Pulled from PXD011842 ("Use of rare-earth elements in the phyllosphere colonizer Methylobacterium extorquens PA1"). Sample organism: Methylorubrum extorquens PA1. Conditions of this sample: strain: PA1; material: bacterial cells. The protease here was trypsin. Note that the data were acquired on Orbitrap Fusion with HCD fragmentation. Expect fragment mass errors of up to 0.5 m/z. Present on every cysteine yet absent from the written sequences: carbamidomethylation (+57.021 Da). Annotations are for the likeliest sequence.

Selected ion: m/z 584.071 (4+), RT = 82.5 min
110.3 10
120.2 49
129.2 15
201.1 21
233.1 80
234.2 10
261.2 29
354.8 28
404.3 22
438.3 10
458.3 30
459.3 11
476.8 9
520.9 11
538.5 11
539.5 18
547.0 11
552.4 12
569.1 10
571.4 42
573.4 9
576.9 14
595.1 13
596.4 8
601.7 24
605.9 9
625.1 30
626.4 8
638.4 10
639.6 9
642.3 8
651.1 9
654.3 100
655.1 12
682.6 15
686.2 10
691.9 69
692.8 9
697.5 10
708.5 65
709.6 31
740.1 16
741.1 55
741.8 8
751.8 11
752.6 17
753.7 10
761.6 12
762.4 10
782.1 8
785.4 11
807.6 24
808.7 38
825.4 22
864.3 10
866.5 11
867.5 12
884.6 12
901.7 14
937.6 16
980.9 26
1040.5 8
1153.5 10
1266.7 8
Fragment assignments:
  458.3 y4
  571.4 y5 +L
  708.5 y6 +H
  354.8 y6++
  807.6 y7 +V
  404.3 y7++
  682.6 y12++
  740.1 y13++ +D
  808.7 y14++ +H
  539.5 y14+++
  901.7 y16++ +GE
  625.1 y17+++ +A
  980.9 y18++ +S
  654.3 y18+++
  691.9 y19+++ +I
  741.1 y20+++ +F
  261.2 b2 +IF
  573.4 y10-H2O++
  233.1 a2
  120.2 Imm-F
  459.3 y4 M+1
  709.6 y6 M+1
Interpretation: IFISAGEHDLSENIVHLVIAR
Conf.: very strong
PTMs: none | Chemical formula: C105H169N29O31 | Intensity explained: 63% | Bond coverage: 12 of 20 | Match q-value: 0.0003